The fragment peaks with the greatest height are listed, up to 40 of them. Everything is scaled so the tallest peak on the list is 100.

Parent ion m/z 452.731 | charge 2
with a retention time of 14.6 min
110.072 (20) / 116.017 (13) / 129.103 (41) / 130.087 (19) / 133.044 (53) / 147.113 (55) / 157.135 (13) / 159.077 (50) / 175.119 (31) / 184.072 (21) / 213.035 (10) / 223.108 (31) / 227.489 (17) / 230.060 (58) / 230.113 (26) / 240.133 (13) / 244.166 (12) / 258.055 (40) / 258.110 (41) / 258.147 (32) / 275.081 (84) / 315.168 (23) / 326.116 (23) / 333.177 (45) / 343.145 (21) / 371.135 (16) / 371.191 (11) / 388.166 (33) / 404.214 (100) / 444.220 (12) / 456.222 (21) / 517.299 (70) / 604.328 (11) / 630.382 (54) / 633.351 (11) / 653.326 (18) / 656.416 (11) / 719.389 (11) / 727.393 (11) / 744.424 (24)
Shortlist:
  C[+57.0215]NLLAE[+57.0215]K [90%]
Molecular formula: C37H65N11O13S
Bond coverage: 6 of 6
Observed mass: 903.447 Da
Order not shown by the fragments: none
Annotated peaks:
110.072 (20) = ? / 116.017 (13) = ? / 129.103 (41) = y1-H2O / 130.087 (19) = y1-NH3 / 133.044 (53) = a1 / 147.113 (55) = y1 / 157.135 (13) = ? / 159.077 (50) = ? / 175.119 (31) = ? / 184.072 (21) = ? / 213.035 (10) = ? / 223.108 (31) = ? / 227.489 (17) = ? / 230.060 (58) = ? / 230.113 (26) = internal AE[+57.0215]-CO / 240.133 (13) = ? / 244.166 (12) = ? / 258.055 (40) = b2-NH3 / 258.110 (41) = internal AE[+57.0215] / 258.147 (32) = ? / 275.081 (84) = b2 / 315.168 (23) = y2-H2O / 326.116 (23) = ? / 333.177 (45) = y2 / 343.145 (21) = ? / 371.135 (16) = b3-NH3 / 371.191 (11) = internal LAE[+57.0215] / 388.166 (33) = b3 / 404.214 (100) = y3 / 444.220 (12) = p-NH3^2+ / 456.222 (21) = ? / 517.299 (70) = y4 / 604.328 (11) = ? / 630.382 (54) = y5 / 633.351 (11) = ? / 653.326 (18) = ? / 656.416 (11) = ? / 719.389 (11) = ? / 727.393 (11) = y6-NH3 / 744.424 (24) = y6

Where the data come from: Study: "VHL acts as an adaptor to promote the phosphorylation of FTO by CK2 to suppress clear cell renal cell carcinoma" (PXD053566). Sample: Homo sapiens. The study asks how loss of the VHL E3 ligase drives clear cell renal cell carcinoma, and proposes that VHL binds the m6A demethylase FTO and acts as an adaptor for CK2 phosphorylation of FTO. Two proteomics runs are deposited, likely from interaction or phosphorylation analysis of cultured cells. Enzymatic digestion was performed using trypsin. Fragment spectra were generated by HCD and measured on Q Exactive HF.